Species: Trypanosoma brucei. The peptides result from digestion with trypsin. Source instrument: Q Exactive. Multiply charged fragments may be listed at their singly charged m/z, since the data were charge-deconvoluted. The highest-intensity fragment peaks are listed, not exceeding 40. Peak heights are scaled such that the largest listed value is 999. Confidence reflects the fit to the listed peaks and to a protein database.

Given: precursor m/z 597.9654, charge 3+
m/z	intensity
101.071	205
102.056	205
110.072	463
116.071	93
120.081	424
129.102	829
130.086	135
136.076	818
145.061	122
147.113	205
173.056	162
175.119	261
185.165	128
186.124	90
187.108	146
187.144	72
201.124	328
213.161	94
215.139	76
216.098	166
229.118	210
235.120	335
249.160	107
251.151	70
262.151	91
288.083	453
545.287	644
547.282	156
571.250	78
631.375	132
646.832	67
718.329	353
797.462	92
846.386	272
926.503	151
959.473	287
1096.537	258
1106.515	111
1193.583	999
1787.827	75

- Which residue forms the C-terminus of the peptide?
  R (arginine).

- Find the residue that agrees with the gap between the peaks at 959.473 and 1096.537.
  The spacing of 137.064 matches histidine (H), whose residue mass is 137.059.

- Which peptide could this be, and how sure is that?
  DGDVLVPHLQPC(+57.02)QASR
Chance of being right: 0.99

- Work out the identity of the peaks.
  1193.58 (y10), 110.07 (imm. H), 288.08 (b3), 718.33 (y6), 959.47 (y8), 846.39 (y7), 175.12 (y1), 1096.54 (y9), 101.07 (imm. Q), 173.06 (b2), 145.06 (a2), 262.15 (y2), 646.83 (y11^2)

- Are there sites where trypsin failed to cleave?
  No.

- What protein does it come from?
  Uncharacterized protein (Tb11.18.0003, Q386T2), residues 401 to 416.

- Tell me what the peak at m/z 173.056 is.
  The ion b2 gives the peak at m/z 173.056; it corresponds to the first 2 residues (DG), charge 1+.